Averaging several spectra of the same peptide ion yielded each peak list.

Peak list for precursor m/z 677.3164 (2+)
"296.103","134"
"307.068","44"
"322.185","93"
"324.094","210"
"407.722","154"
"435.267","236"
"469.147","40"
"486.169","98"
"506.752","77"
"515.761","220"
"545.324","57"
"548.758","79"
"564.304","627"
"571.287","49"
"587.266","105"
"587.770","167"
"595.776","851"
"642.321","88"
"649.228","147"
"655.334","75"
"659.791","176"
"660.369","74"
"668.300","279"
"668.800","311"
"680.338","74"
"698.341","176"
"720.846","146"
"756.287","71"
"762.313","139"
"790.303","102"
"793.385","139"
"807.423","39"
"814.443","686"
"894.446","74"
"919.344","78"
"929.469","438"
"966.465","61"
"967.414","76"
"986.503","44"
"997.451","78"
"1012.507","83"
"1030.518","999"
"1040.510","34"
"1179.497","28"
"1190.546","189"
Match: YC[+57.0215]TDHLELFR
Estimated confidence: 0.99
Share of listed intensity explained: 75%
Stretches of unproven order: H5-L6
Annotation:
"296.103","134" "a2"
"307.068","44" "?"
"322.185","93" "y2"
"324.094","210" "b2"
"407.722","154" "y6++"
"435.267","236" "y3"
"469.147","40" "?"
"486.169","98" "?"
"506.752","77" "y8-H2O++"
"515.761","220" "y8++"
"545.324","57" "?"
"548.758","79" "?"
"564.304","627" "y4"
"571.287","49" "?"
"587.266","105" "y9-NH3++"
"587.770","167" "?"
"595.776","851" "y9++"
"642.321","88" "?"
"649.228","147" "?"
"655.334","75" "?"
"659.791","176" "?"
"660.369","74" "y5-NH3"
"668.300","279" "prec-H2O++"
"668.800","311" "prec-NH3++"
"680.338","74" "?"
"698.341","176" "?"
"720.846","146" "?"
"756.287","71" "?"
"762.313","139" "a6"
"790.303","102" "b6"
"793.385","139" "?"
"807.423","39" "?"
"814.443","686" "y6"
"894.446","74" "?"
"919.344","78" "b7"
"929.469","438" "y7"
"966.465","61" "?"
"967.414","76" "?"
"986.503","44" "?"
"997.451","78" "?"
"1012.507","83" "y8-H2O"
"1030.518","999" "y8"
"1040.510","34" "?"
"1179.497","28" "b9"
"1190.546","189" "y9"

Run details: The sample is from Zea mays. Fragmentation was done with CID.